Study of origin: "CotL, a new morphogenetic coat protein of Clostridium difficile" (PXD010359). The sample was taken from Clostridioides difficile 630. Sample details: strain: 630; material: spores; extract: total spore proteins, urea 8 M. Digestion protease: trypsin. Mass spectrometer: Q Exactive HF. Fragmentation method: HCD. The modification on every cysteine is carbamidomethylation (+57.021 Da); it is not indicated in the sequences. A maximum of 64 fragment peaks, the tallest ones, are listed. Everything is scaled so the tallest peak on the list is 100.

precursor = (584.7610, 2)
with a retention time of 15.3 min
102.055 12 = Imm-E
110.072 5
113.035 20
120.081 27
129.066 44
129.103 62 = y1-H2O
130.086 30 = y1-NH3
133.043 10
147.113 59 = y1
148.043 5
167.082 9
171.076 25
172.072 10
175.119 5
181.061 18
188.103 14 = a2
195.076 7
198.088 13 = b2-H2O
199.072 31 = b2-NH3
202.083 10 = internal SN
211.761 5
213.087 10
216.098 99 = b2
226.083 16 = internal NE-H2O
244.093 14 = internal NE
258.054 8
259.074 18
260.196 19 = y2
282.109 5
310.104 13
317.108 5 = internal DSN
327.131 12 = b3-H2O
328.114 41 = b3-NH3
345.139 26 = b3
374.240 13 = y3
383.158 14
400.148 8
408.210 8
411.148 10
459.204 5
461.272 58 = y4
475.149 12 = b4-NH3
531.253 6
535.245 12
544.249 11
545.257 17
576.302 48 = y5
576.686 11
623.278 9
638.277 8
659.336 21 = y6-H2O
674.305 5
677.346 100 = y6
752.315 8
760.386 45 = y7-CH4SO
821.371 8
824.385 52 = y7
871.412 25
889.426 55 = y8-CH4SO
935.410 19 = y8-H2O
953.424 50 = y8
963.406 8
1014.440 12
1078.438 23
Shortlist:
- TNEM[+15.9949]TDSNIK: 99%
PTMs: oxidation on M4
Molecular formula: C45H77N13O21S
Calculated mass: 1167.5078 Da
Intensity explained: 68%
Bonds covered: 8 of 9
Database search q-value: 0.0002
Source protein: Spore coat protein CotB (cotB, Q18C29)
Residues: 237-246
Residues whose order the peaks leave open: T1-N2